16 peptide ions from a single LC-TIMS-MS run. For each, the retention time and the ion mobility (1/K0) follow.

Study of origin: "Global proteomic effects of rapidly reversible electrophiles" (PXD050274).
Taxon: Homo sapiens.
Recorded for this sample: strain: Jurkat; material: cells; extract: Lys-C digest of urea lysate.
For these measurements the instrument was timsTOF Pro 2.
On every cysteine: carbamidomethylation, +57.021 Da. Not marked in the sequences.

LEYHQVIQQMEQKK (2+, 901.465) RT 27.4 min; 1/K0 = 1.137
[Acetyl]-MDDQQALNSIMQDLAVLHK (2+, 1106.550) RT 53.3 min; 1/K0 = 1.218
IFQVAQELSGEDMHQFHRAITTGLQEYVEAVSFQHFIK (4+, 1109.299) RT 48.8 min; 1/K0 = 1.198
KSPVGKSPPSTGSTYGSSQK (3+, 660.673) RT 15.4 min; 1/K0 = 0.824
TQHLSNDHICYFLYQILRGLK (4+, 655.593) RT 46.8 min; 1/K0 = 0.887
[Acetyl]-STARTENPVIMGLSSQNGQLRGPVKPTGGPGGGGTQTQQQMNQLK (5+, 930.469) RT 32.8 min; 1/K0 = 1.113
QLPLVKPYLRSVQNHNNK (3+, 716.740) RT 26.1 min; 1/K0 = 0.959
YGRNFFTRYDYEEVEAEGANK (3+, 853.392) RT 30.2 min; 1/K0 = 0.939
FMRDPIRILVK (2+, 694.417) RT 31.2 min; 1/K0 = 0.999
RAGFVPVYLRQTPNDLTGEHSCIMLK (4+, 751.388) RT 33.9 min; 1/K0 = 0.984
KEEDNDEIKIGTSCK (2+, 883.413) RT 19.1 min; 1/K0 = 1.040
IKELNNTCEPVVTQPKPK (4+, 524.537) RT 21.4 min; 1/K0 = 0.829
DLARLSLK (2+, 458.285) RT 28.1 min; 1/K0 = 0.787
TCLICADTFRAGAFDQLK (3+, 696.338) RT 37.3 min; 1/K0 = 0.925
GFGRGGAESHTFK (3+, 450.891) RT 16.8 min; 1/K0 = 0.769
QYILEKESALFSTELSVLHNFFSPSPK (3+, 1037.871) RT 53.3 min; 1/K0 = 1.222